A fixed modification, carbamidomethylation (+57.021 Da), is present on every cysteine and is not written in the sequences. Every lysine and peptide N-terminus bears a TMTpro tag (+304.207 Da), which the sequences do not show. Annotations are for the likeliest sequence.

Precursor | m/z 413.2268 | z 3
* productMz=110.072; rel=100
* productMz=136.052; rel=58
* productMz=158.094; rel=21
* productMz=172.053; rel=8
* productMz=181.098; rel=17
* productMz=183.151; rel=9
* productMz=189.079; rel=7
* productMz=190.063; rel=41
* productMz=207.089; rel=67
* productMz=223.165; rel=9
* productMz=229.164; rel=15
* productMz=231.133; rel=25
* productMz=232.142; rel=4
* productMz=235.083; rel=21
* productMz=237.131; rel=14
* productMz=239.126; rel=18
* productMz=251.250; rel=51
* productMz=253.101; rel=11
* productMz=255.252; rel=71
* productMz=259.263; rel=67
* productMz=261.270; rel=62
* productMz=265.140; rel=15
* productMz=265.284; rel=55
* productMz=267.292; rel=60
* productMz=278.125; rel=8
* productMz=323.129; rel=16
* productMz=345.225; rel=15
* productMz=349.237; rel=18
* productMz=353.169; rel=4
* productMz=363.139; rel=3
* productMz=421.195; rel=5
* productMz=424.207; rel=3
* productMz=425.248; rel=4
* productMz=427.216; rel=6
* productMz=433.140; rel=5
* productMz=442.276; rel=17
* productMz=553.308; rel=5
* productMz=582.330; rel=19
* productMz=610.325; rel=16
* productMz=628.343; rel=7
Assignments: [(110.072, "immonium H"), (158.094, "y1-17"), (232.142, "y2"), (345.225, "y3"), (425.248, "y4-17"), (442.276, "y4"), (553.308, "y5-18"), (582.330, "a3"), (610.325, "b3"), (628.343, "y6")]
Suggested sequence: AD(-h2o)HGEPIGR
Est. probability: 25%
Next best: ADHGE(-h2o)PIGR - 20%
The fragments leave the site open.
Observed mass: 1236.659 Da

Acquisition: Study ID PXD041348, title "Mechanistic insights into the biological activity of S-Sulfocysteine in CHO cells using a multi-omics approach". Biological source: Cricetulus griseus. Sample conditions: run type: fraction series; strain: CHO-K1 GS; material: cells; extract: tryptic peptides, high pH reversed-phase fraction; fraction: fraction 1. Proteins were proteolysed with trypsin. Which instrument? timsTOF Pro.